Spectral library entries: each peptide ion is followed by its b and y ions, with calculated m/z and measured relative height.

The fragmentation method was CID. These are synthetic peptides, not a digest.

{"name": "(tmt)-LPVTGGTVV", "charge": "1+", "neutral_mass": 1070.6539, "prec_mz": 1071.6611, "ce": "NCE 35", "mz_values": [343.254,440.307,533.293,539.375,640.423,697.445,729.414,754.466,855.514,954.582], "intensity_values": [18,4,4,23,23,14,56,18,73,100], "ann": ["b1","b2","y6","b3","b4","b5","y8","b6","b7","b8"]}

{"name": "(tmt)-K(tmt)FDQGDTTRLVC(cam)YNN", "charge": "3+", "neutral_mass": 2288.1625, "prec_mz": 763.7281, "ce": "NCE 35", "mz_values": [294.218,367.752,425.265,489.295,517.805,570.198,570.777,575.319,587.428,625.843,628.290,676.367,720.830,734.497,782.350,810.959,849.523,851.878,860.493,938.451,940.509,977.582,1022.040,1079.062,1140.547,1149.630,1312.595,1440.654], "intensity_values": [1,2,100,7,2,3,2,40,2,4,2,3,6,8,1,8,6,5,30,1,7,2,16,9,10,2,2,7], "ann": ["b1 2+","b2 2+","b3 2+","b4 2+","b5 2+","y4","y9 2+","b6 2+","b1","b7 2+","y10 2+","b8 2+","y12 2+","b2","y6","b10 2+","b3","y14 2+","b11 2+","y7","b12 2+","b4","b13 2+","b14 2+","y9","b6","y11","y12"]}

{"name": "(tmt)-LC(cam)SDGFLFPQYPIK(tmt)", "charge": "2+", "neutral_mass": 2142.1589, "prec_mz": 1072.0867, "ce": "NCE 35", "mz_values": [343.254,376.276,489.360,503.285,586.413,590.317,705.344,749.476,762.365,877.534,909.434,974.587,1022.518,1121.656,1169.586,1234.740,1266.639,1381.808,1394.698,1438.830,1553.857,1557.761,1640.889,1767.898,1800.919], "intensity_values": [2,13,2,3,44,2,50,21,5,2,25,100,46,26,91,10,2,2,15,34,2,22,2,6,3], "ann": ["b1","y1","y2","b2","y3","b3","b4","y4","b5","y5","b6","y6","b7","y7","b8","y8","b9","y9","b10","y10","y11","b11","y12","b13","y13"]}

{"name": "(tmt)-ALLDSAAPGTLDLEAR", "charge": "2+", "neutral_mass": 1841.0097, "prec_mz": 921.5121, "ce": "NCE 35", "mz_values": [301.207,414.291,488.283,527.375,603.310,642.402,716.394,729.434,800.472,817.441,871.509,874.463,968.561,971.516,1025.583,1042.553,1113.590,1126.631,1200.622,1239.715,1315.649,1354.742,1428.733,1467.826,1541.817,1596.868,1667.905], "intensity_values": [13,23,37,18,4,100,3,20,54,2,92,6,1,81,4,30,15,4,97,3,27,30,20,3,12,12,6], "ann": ["b1","b2","y4","b3","y5","b4","y6","b5","b6","y7","b7","y8","b8","y9","b9","y10","y11","b10","y12","b11","y13","b12","y14","b13","y15","b14","b15"]}

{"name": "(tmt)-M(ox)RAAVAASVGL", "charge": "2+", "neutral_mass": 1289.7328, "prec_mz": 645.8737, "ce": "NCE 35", "mz_values": [189.123,288.192,375.224,377.206,387.728,423.247,446.261,457.775,458.765,502.281,517.298,533.307,551.816,580.326,604.344,616.366,675.381,758.441,774.449,845.486,914.542,916.524,1003.556,1102.624], "intensity_values": [1,4,3,3,4,7,2,1,16,72,3,3,100,62,17,10,3,4,7,7,4,11,13,3], "ann": ["y2","y3","y4","b1","b5 2+","b6 2+","y5","y10 2+","b7 2+","b8 2+","y6","b2","b9 2+","b10 2+","b3","y7","b4","y9","b5","b6","y10","b7","b8","b9"]}

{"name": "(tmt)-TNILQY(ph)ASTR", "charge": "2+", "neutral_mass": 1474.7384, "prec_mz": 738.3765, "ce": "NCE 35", "mz_values": [276.167,331.218,339.136,363.199,434.236,445.261,459.708,558.345,573.271,671.429,677.265,799.488,805.324,918.408,1031.492,1042.517,1113.554,1145.535,1200.586,1301.634], "intensity_values": [12,26,1,11,15,50,1,77,1,80,40,57,15,100,35,18,50,40,10,19], "ann": ["y2","b1","y5 2+","y3","y4","b2","y7 2+","b3","y9 2+","b4","y5","b5","y6","y7","y8","b6","b7","y9","b8","b9"]}

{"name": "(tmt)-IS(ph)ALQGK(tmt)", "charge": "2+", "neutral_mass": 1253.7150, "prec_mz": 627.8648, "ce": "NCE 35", "mz_values": [343.254,376.276,433.297,456.741,510.253,561.356,581.290,674.440,694.374,745.477,822.432,879.454,912.475], "intensity_values": [33,26,54,2,23,44,12,48,36,100,32,7,12], "ann": ["b1","y1","y2","y6 2+","b2","y3","b3","y4","b4","y5","b5","b6","y6"]}

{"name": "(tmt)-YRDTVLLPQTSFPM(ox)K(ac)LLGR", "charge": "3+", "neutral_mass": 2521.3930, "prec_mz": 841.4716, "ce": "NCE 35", "mz_values": [332.684,345.224,383.208,393.234,432.742,436.755,458.309,489.285,510.289,545.827,549.335,553.805,594.353,604.329,628.414,658.382,664.362,668.358,708.906,716.884,752.422,765.409,773.427,775.449,825.956,829.969,864.478,872.502,874.483,930.027,948.000,977.562,987.540,1019.571,1033.053,1065.591,1089.595,1090.646,1106.603,1146.137,1174.648,1207.650,1315.757,1335.709,1416.805,1432.762,1503.837,1545.846,1650.905,1859.046], "intensity_values": [13,4,2,1,4,11,6,27,4,46,1,1,7,3,7,37,6,3,29,42,35,3,7,6,20,5,6,53,5,2,4,22,2,15,9,3,15,100,19,5,6,22,4,4,2,18,1,1,4,3], "ann": ["b3 2+","y3","b4 2+","b1","b5 2+","y7 2+","y4","b6 2+","y8 2+","b7 2+","b2","y9 2+","b8 2+","y10 2+","y5","b9 2+","b3","y11 2+","b10 2+","y12 2+","b11 2+","b4","y13 2+","y6","b12 2+","y14 2+","b5","y7","b13 2+","y16 2+","b14 2+","b6","y17 2+","y8","b15 2+","y18 2+","b16 2+","b7","y9","b17 2+","b18 2+","y10","b9","y11","b10","y12","b11","y13","b12","y16"]}

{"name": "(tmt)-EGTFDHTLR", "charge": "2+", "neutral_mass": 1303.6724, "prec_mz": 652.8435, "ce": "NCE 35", "mz_values": [288.203,359.213,389.251,416.234,445.230,458.722,473.741,509.246,517.282,526.310,565.788,641.337,664.350,779.377,788.405,889.453,916.436,946.474,1017.484,1130.568], "intensity_values": [1,6,1,2,2,5,2,12,3,97,2,2,3,100,2,1,3,8,2,5], "ann": ["y2","b1","y3","b2","y7 2+","b6 2+","y8 2+","b7 2+","b3","y4","b8 2+","y5","b4","b5","y6","y7","b6","y8","b7","b8"]}

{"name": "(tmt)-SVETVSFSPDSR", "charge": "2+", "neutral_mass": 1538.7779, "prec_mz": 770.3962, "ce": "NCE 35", "mz_values": [262.151,317.202,377.178,398.185,416.271,474.231,545.313,561.263,562.765,612.299,646.361,708.331,745.429,795.363,832.461,894.432,979.530,995.479,1066.562,1124.522,1163.615,1223.590,1278.641,1365.674], "intensity_values": [72,12,2,1,10,5,25,6,2,2,19,8,35,19,18,9,15,23,37,16,2,11,100,8], "ann": ["y2","b1","y3","y7 2+","b2","y4","b3","y5","y10 2+","y11 2+","b4","y6","b5","y7","b6","y8","b7","y9","b8","y10","b9","y11","b10","b11"]}

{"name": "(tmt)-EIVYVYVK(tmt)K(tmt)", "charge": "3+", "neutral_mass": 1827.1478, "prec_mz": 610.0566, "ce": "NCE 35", "mz_values": [188.642,359.213,376.276,416.805,472.297,571.365,629.402,678.936,726.947,733.534,734.429,735.478,832.602,833.497,995.665,996.560,1094.734,1095.629,1257.797,1356.865], "intensity_values": [2,44,34,24,32,41,38,46,25,26,42,100,14,40,20,22,6,11,5,1], "ann": ["y1 2+","b1","y1","y3 2+","b2","b3","y6 2+","y7 2+","b8 2+","y2","b4","y8 2+","y3","b5","y4","b6","y5","b7","y6","y7"]}

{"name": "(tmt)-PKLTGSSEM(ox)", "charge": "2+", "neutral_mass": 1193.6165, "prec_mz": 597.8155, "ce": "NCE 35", "mz_values": [295.096,327.223,335.228,363.739,382.128,407.255,434.708,450.771,455.318,469.160,515.293,526.181,568.402,627.229,669.450,726.471,740.313,813.503,868.408,900.535,1029.578], "intensity_values": [10,1,3,6,16,7,7,12,27,8,100,15,45,21,48,32,21,45,1,35,53], "ann": ["y2","b1","b4 2+","b5 2+","y3","b6 2+","y8 2+","b7 2+","b2","y4","b8 2+","y5","b3","y6","b4","b5","y7","b6","y8","b7","b8"]}

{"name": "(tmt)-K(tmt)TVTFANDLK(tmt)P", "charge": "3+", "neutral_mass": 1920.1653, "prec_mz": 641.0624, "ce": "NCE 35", "mz_values": [344.742,394.276,444.800,473.328,518.334,553.852,567.821,586.413,587.428,610.874,668.387,701.440,724.929,787.544,815.482,886.520,888.592,903.558,1033.588,1134.636], "intensity_values": [13,20,40,27,53,40,7,53,47,33,100,20,27,7,27,13,7,27,7,7], "ann": ["b2 2+","b3 2+","b4 2+","y2","b5 2+","b6 2+","y8 2+","y3","b1","b7 2+","b8 2+","y4","b9 2+","b3","y5","y6","b4","b10 2+","y7","y8"]}